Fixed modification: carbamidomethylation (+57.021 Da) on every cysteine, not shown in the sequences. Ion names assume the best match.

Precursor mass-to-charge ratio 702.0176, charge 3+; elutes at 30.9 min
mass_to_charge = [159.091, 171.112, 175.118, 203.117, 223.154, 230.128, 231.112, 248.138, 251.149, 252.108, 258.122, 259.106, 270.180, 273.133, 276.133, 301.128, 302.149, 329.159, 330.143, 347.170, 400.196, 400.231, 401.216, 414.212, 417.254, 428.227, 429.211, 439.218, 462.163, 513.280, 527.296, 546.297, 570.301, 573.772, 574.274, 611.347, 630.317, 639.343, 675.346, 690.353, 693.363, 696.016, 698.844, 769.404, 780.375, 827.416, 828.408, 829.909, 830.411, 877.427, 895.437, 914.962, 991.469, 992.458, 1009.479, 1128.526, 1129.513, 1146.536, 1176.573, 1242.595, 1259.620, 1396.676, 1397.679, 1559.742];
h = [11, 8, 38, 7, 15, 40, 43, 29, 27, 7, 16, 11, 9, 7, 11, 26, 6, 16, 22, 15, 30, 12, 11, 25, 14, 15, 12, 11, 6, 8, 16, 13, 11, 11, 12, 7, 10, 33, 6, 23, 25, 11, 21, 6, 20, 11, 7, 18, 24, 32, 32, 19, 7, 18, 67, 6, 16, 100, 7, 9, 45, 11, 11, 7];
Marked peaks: 1146.54 = y8, 1009.48 = y7, 1259.62 = y9, 175.12 = y1, 877.43 = y6-H2O, 895.44 = y6, 400.20 = VYH internal, 248.14 = a2, 251.15 = HL internal, 301.13 = YH internal, 693.36 = y5, 414.21 = b7-H2O++, 830.41 = y12++ isotope, 690.35 = b6-H2O, 330.14 = b3-NH3, 698.84 = y10++, 780.38 = y11++, 914.96 = y14++, 829.91 = y12++, 992.46 = y7-NH3, 527.30 = b5-H2O, 329.16 = b3-H2O, 258.12 = b2-H2O, 1129.51 = y8-NH3, 347.17 = b3, 428.23 = b4-H2O, 223.15 = HL-CO internal, 417.25 = y3, 546.30 = y4, 574.27 = y8++ isotope, 429.21 = b4-NH3, 400.23 = y3-NH3, 573.77 = y8++, 1397.68 = y10 isotope, 159.09 = imm(W), 276.13 = b2, 827.42 = b7-H2O, 696.02 = prec-H2O+++, 259.11 = b2-NH3, 439.22 = y6-H2O++, 1396.68 = y10, 630.32 = y9++, 270.18 = AVV internal, 1242.60 = y9-NH3, 171.11 = AV internal, 513.28 = VYHL internal, 273.13 = YH-CO internal, 991.47 = y7-H2O, 252.11 = HN internal, 1559.74 = y11, 1128.53 = y8-H2O
Match: QFAVVYHLHNW(ox)FENKR - fairly confident
Modifications: oxidation on W11; Monoisotopic mass: 2103.0439 Da; Species: Flavobacterium johnsoniae

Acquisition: Sampled organism(s): Flavobacterium johnsoniae UW101. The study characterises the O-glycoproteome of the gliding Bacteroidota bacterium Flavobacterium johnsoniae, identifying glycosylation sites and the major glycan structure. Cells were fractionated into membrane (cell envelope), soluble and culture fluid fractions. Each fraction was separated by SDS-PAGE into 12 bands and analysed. Sample details: strain: UW101; material: soluble fraction; extract: SDS-PAGE gel bands, trypsin digest. Digestion of the proteins employed trypsin. The instrument in this experiment was Orbitrap Fusion Lumos.